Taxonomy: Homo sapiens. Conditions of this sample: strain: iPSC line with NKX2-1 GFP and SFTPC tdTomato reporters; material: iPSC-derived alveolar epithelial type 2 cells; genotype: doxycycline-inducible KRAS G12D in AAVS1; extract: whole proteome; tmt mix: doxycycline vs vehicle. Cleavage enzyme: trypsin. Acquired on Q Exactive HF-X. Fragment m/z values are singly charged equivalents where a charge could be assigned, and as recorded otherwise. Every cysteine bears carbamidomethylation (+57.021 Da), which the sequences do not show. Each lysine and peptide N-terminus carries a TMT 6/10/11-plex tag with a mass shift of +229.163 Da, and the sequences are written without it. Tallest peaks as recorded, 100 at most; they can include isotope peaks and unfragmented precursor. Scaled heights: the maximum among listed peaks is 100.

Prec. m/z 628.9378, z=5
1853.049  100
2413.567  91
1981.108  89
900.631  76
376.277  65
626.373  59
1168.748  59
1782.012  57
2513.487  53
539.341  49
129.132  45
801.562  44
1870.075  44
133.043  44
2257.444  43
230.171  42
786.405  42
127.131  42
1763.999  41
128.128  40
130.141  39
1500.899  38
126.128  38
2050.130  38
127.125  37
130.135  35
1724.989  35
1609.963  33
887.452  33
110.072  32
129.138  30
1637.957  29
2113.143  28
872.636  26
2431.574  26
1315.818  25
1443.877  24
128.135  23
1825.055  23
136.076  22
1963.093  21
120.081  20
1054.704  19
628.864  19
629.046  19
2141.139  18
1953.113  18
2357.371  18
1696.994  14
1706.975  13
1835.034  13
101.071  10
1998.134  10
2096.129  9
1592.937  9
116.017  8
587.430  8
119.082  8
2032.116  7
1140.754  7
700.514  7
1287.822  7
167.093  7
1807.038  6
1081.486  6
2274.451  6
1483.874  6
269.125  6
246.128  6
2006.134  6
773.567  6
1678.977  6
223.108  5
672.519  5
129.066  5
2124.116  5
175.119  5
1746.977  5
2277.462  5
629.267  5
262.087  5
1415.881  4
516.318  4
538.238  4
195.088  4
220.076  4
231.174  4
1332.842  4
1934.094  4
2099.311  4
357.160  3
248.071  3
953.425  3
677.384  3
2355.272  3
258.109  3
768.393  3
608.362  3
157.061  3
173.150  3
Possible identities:
1. KITVPGNFQGHSGAQCITCSYK | 0.99
Molecular formula: C129[13C]12H225N34[15N]3O39S2
Intensity explained: 77%
Bonds covered: 20 of 21
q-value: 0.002
Protein's organism: Homo sapiens
Observed mass: 3139.653 Da
Interpreted peaks:
y1	376.277
y2	539.341
y3	626.373
y4	786.405
y5	887.452
b1	587.430
b2	700.514
b3	801.562
b4	900.631
b6	1054.704
b7	1168.748
b8	1315.818
b9	1443.877
b10	1500.899
b11	1637.957
b12	1724.989
b13	1782.012
b14	1853.049
b15	1981.108
b16	2141.139
b18	2355.272
y3-H2O	608.362
y4-H2O	768.393
b10-NH3	1483.874
b12-H2O	1706.975
b13-H2O	1763.999
b14-H2O	1835.034
b15-H2O	1963.093
b16-NH3	2124.116
a2	672.519
a3	773.567
a4	872.636
a7	1140.754
a8	1287.822
a9	1415.881
a11	1609.963
a12	1696.994
a14	1825.055
a15	1953.113
a16	2113.143
int. GA	129.066
int. GH-CO	167.093
int. GH	195.088
int. CS-CO	220.076
int. CS	248.071
int. TC	262.087
int. PGN	269.125
imm Q	101.071
imm H	110.072
imm F	120.081
imm C(cam)	133.043
imm Y	136.076
intact tag	230.171
reporter	126.128
reporter	127.125
reporter	127.131
reporter	128.128
reporter	128.135
reporter	129.132
reporter	129.138
reporter	130.135
reporter	130.141
intact tag iso1	231.174